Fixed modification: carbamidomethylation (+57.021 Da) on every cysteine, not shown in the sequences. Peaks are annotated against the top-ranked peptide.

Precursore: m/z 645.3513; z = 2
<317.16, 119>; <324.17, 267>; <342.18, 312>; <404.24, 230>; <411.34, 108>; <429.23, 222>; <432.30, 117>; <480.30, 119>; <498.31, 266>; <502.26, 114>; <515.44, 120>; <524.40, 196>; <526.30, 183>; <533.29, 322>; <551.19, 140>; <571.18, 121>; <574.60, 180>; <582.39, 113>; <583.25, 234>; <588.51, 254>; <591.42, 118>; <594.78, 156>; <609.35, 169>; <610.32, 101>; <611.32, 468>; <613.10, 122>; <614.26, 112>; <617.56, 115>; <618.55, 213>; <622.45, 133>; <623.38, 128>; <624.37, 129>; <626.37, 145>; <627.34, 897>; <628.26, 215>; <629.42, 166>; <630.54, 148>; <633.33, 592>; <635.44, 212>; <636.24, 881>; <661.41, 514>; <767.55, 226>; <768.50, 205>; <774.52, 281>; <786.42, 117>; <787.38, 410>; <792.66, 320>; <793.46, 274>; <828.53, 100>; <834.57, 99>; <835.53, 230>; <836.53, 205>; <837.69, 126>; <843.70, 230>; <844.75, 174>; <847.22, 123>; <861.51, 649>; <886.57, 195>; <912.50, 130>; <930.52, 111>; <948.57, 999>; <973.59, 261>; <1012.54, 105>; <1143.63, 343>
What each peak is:
317.16	y3
324.17	b3-H2O
342.18	b3
404.24	y4
411.34	b4-H2O
429.23	b4
498.31	b5-H2O
524.40	y10²⁺
533.29	y5
611.32	b6-H2O
636.24	p-H2O²⁺
661.41	y6
774.52	y7
861.51	y8
886.57	b8
930.52	y9-H2O
948.57	y9
973.59	b9
1012.54	b10-H2O
1143.63	b11
Top hit: (+27.99)-LTVSSLQESGLK
Assignment confidence: strong
Modifications: formylation on the N-terminus | Chemical formula: C55H96N14O21 | Calculated monoisotopic mass: 1288.6874 Da | Error: +0.5 ppm | Matched intensity: 45% | Taxon: Homo sapiens | Observed mass: 1288.688 Da | Order taken from the database: L1-T2, G10-L11

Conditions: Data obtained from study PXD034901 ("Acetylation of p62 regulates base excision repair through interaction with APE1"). The sample is from Homo sapiens. The digestion used trypsin. Acquisition details: instrument LTQ Orbitrap Elite, fragmentation CID. Fragments were measured at unit resolution, so match them within 0.5 m/z.